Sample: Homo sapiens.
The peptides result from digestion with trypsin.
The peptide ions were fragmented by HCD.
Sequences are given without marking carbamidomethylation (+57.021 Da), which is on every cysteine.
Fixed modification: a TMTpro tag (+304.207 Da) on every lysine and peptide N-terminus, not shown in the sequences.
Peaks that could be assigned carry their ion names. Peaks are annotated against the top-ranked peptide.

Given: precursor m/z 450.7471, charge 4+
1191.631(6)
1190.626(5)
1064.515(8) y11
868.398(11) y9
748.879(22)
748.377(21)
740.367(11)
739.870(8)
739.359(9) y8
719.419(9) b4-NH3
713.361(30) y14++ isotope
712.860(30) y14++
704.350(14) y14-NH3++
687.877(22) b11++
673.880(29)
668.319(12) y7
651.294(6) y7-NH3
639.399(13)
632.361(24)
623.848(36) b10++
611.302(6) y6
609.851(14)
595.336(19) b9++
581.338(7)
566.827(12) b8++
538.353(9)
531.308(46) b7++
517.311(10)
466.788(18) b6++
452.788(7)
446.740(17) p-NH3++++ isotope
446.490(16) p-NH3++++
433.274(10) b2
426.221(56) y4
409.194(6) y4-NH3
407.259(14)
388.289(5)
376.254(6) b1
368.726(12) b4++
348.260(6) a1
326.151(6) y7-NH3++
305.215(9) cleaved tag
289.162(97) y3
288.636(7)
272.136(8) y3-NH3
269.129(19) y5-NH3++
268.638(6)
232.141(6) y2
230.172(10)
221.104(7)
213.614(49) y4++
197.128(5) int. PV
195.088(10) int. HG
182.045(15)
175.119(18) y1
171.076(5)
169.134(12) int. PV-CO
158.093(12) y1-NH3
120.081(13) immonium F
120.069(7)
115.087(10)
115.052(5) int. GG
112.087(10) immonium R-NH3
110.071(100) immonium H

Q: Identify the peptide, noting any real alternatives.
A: {"AGFRPVEAGGQHGGR": "99%"}

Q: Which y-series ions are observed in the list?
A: y1, y2, y3, y4, y6, y7, y8, y9, y11 and y14.